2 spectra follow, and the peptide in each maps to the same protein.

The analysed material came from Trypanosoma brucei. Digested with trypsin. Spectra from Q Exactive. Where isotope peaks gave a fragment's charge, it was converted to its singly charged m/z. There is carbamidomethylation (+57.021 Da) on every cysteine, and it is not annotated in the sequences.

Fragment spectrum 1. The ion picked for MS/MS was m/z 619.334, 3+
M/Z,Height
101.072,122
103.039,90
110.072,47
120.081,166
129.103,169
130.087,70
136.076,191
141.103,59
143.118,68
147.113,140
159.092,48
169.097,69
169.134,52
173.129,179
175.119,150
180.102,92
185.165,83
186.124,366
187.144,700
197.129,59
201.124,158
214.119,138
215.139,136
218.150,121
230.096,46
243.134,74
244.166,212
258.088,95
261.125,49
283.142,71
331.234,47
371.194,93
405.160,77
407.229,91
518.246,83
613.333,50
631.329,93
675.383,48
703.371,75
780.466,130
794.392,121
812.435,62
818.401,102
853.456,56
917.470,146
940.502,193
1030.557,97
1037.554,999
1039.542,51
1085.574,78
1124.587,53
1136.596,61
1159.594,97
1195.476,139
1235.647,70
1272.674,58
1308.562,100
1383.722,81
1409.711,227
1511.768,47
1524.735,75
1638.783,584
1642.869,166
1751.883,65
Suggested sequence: NVLEQLEIVDDKAVDR (probable)
Explained peaks: 186.124 [a2], 1642.869 [y14], 175.119 [y1], 917.470 [y8], 214.119 [b2], 101.072 [Q immonium], 818.401 [y7], 1159.594 [y10], 1030.557 [y9], 1383.722 [y12-NH3], 703.371 [y6], 1136.596 [b10-NH3], 1272.674 [y11], 613.333 [parent-H2O^3], 1511.768 [y13-H2O]

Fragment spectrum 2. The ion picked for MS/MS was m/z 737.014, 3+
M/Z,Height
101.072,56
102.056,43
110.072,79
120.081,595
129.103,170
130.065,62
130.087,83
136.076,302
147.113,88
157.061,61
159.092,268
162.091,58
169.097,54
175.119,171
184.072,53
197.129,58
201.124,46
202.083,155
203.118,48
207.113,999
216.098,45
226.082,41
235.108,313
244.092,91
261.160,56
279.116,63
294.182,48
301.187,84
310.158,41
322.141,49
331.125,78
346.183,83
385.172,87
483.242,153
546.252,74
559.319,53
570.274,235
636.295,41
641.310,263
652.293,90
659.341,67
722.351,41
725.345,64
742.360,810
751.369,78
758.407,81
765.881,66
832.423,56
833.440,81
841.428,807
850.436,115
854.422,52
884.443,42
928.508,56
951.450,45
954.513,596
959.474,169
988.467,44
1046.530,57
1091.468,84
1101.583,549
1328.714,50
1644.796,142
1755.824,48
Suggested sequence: SFSNENSDNLFIVTASHGNR (secure)
Explained peaks: 207.113 [a2], 742.360 [y7], 841.428 [y8], 954.513 [y9], 120.081 [F immonium], 1101.583 [y10], 235.108 [b2], 641.310 [y6], 570.274 [y5], 175.119 [y1], 202.083 [internal SN], 483.242 [y4], 1644.796 [y15], 244.092 [internal NE], 346.183 [y3], 110.072 [H immonium], 331.125 [internal SNE], 765.881 [y14^2], 261.160 [internal LF], 184.072 [internal SN-H2O], 1328.714 [y12], 322.141 [b3], 1755.824 [y16-H2O], 201.124 [internal VT], 216.098 [internal NE-CO], 102.056 [E immonium], 226.082 [internal NE-H2O]

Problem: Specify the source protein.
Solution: Uncharacterized protein (Tb11.02.0980, Q386G2).

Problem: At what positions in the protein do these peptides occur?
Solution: SFSNENSDNLFIVTASHGNR (220-239), NVLEQLEIVDDKAVDR (765-780).

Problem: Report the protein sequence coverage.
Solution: The covered part amounts to 36 of 798 residues (5%).